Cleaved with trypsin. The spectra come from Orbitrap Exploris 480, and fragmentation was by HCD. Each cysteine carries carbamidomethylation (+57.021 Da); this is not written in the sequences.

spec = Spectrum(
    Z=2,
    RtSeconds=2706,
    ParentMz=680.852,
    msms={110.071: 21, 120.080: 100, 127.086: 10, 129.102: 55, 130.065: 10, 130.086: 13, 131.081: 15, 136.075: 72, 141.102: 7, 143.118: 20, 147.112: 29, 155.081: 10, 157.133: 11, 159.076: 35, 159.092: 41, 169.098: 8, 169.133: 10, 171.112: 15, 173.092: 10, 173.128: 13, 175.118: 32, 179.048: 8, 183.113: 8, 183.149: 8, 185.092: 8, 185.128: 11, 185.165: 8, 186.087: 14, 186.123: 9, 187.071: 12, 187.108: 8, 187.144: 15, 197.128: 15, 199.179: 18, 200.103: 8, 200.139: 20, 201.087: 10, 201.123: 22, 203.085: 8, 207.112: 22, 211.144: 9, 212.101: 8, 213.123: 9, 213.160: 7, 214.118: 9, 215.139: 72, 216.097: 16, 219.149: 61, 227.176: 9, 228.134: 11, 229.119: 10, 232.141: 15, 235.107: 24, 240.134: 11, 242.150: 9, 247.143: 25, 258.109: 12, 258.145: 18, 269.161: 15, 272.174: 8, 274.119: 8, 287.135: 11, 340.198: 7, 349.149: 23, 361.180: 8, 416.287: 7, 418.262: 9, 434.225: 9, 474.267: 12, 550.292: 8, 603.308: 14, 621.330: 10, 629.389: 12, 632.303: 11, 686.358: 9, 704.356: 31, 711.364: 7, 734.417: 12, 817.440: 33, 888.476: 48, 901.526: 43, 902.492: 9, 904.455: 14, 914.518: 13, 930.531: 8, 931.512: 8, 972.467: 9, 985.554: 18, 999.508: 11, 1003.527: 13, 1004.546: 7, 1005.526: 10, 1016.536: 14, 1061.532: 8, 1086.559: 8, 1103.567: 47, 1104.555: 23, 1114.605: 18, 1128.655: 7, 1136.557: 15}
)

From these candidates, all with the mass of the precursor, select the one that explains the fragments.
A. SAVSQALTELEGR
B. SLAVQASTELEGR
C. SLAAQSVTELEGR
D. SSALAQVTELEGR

A
Match counts for b and y ions: 12 for A, 7 for B, 7 for C and 6 for D.

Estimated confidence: 90%
Assignments: 131.081 [a2], 159.076 [b2], 175.118 [y1], 232.141 [y2], 240.134 [b3-H2O], 258.145 [b3], 287.135 [SQA internal], 361.180 [y3], 474.267 [y4], 603.308 [y5], 704.356 [y6], 817.440 [y7], 888.476 [y8], 999.508 [y9-NH3], 1016.536 [y9], 1103.567 [y10]